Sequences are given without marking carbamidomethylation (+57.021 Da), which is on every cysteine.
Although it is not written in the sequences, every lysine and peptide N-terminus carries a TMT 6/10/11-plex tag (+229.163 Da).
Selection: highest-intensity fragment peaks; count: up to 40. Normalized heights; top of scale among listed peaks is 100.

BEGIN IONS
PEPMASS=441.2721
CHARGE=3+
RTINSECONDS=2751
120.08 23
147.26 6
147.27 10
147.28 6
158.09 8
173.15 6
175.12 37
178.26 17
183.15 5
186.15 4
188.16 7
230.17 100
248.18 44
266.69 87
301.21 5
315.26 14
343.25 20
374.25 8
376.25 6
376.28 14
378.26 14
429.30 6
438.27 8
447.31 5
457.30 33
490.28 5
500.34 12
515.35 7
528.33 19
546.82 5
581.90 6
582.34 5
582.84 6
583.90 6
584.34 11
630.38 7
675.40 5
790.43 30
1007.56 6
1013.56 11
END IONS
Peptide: LNAFDKR
ID confidence: 0.99
Theoretical neutral mass: 1320.7920 Da | Bonds covered: 6 of 6 | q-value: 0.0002 | Precursor neutral mass: 1320.794 Da
Ion assignments: 120.08 imm(F), 158.09 y1-NH3, 175.12 y1, 230.17 intact tag, 266.69 y2++, 315.26 a1, 343.25 b1, 429.30 a2, 457.30 b2, 490.28 y6++, 500.34 a3, 515.35 y2-NH3, 528.33 b3, 630.38 y3-NH3, 675.40 b4, 790.43 b5

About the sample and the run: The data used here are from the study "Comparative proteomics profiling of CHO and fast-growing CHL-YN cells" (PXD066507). The biological material was derived from Cricetulus griseus. Sample conditions: tmt channels: CHO-K1-IgG cells, CHL-YN-IgG cells, lung tissue (triplicates); fraction: 24. Proteolysis was carried out with trypsin. Spectra from Orbitrap Fusion Lumos, fragmentation method HCD.